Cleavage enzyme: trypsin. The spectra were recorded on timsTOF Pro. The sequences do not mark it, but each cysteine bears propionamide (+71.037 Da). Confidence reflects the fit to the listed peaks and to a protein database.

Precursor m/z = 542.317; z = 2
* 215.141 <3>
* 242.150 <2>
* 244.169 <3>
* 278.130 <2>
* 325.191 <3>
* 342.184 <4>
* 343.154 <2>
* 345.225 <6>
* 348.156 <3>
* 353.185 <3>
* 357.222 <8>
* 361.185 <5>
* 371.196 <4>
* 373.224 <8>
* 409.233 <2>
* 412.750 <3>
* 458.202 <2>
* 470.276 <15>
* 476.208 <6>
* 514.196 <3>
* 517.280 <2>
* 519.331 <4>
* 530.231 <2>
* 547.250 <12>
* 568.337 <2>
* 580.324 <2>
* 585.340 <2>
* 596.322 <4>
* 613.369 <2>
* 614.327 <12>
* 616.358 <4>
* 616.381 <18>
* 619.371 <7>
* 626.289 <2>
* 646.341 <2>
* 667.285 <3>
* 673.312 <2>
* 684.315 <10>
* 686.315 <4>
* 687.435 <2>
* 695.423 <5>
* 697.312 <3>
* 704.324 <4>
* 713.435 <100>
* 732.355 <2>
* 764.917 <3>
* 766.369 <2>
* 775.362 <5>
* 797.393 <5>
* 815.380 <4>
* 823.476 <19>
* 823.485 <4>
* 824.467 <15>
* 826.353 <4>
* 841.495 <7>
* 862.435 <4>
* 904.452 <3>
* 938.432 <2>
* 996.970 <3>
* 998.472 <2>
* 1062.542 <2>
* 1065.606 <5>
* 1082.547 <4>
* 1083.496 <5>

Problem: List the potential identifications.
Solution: EIQPPFKPK
Match probability: 99%
Close rivals: nothing close

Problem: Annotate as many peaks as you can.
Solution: 713.435 = y6; 616.381 = y5; 470.276 = int(PPFK); 824.467 = y7-17; 373.224 = int(PFK); 357.222 = y6^2; 841.495 = y7; 371.196 = b3; 519.331 = y4; 342.184 = int(PPF); 353.185 = b3-18; 215.141 = a2; 244.169 = y2; 242.150 = int(IQ)

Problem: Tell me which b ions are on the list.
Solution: b3.

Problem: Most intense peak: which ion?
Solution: m/z 713.435 is y6: the last 6 residues (PPFKPK), charge 1+.

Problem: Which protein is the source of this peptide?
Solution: Protein kinase C alpha type (PRKCA, P17252), residues 609 to 617.